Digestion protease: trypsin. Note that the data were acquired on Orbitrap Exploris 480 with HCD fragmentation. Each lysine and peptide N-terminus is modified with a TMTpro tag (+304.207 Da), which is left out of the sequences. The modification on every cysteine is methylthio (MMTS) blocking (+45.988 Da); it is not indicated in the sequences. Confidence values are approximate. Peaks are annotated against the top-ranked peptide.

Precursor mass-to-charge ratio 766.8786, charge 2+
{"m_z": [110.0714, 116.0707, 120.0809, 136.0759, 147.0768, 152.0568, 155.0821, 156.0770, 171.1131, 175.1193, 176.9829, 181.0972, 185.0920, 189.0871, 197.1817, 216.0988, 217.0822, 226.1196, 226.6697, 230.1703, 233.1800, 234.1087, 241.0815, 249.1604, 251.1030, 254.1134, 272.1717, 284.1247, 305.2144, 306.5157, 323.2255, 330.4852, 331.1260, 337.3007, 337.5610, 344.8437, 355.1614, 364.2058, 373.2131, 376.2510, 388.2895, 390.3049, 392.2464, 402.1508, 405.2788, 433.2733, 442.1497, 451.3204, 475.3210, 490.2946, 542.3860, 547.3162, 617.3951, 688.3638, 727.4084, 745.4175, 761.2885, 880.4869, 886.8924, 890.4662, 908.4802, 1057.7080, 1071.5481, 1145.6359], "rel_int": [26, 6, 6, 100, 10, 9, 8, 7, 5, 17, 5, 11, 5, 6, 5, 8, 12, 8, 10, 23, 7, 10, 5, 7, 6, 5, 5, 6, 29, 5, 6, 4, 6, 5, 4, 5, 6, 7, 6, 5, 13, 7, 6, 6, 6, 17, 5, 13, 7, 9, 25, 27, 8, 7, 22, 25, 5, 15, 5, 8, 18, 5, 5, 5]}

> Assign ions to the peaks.
m/z 234.1087: y2
m/z 433.2733: b1
m/z 490.2946: b2
m/z 547.3162: b3
m/z 745.4175: b5
m/z 908.4802: b6
m/z 1071.5481: b7
m/z 216.0988: y2-H2O
m/z 217.0822: y2-NH3
m/z 331.1260: y3-H2O
m/z 727.4084: b5-H2O
m/z 890.4662: b6-H2O
m/z 405.2788: a1
m/z 880.4869: a6
m/z 136.0759: imm Y
m/z 305.2144: cleaved tag

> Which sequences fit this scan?
- QGGPTYYIDTN - confident, 99%